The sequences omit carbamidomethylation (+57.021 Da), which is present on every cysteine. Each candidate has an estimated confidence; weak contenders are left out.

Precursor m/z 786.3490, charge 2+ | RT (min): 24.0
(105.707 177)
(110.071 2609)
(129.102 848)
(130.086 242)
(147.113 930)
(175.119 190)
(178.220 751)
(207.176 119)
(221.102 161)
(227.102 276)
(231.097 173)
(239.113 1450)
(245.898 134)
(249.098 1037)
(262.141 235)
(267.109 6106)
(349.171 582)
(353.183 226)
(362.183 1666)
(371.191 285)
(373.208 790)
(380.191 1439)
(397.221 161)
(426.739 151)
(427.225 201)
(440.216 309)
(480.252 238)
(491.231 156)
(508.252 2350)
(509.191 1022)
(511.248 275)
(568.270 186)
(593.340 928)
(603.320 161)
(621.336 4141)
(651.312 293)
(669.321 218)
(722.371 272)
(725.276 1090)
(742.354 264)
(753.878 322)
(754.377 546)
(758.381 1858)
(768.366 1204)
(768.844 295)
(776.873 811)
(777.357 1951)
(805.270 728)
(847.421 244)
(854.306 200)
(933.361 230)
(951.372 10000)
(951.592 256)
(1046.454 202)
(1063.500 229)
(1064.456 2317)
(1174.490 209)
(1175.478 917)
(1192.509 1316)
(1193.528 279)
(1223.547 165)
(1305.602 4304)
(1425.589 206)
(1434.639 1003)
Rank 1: EHLQLPESECSDK
Match probability: 90%
Other contenders: none found
Modifications: only the fixed ones
Chemical formula: C64H102N18O26S
Calculated monoisotopic mass: 1570.6933 Da
Mass error: -6.3 ppm
Bonds covered: 10 of 12
Cleavage: one end was not made by the enzyme
Stretches of unproven order: E1-H2, S8-E9
Labelled peaks: 110.07 is Imm-H, 129.10 is y1-H2O+, 130.09 is y1-NH3+, 147.11 is y1+, 227.10 is internal-PE, 239.11 is a2+, 249.10 is b2-H2O+, 262.14 is y2+, 267.11 is b2+, 349.17 is y3+, 362.18 is b3-H2O+, 380.19 is b3+, 427.23 is internal-LPES, 480.25 is a4+, 491.23 is b4-NH3+, 508.25 is b4+, 509.19 is y4+, 593.34 is a5+, 603.32 is b5-H2O+, 621.34 is b5+, 725.28 is y6+, 777.36 is parent-H2O++, 847.42 is b7+, 854.31 is y7+, 933.36 is y8-H2O+, 951.37 is y8+, 1063.50 is b9+, 1064.46 is y9+, 1174.49 is y10-H2O+, 1175.48 is y10-NH3+, 1192.51 is y10+, 1193.53 is y10+ isotope, 1223.55 is b10+, 1305.60 is y11+, 1425.59 is b12+

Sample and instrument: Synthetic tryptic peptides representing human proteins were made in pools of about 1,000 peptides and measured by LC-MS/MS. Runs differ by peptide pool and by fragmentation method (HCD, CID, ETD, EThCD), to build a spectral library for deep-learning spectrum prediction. Experimental condition: run type: standard; material: synthetic tryptic peptide pool. The instrument was Orbitrap Fusion ETD, and the fragmentation method was HCD. No biological sample was used; the peptides were synthesised.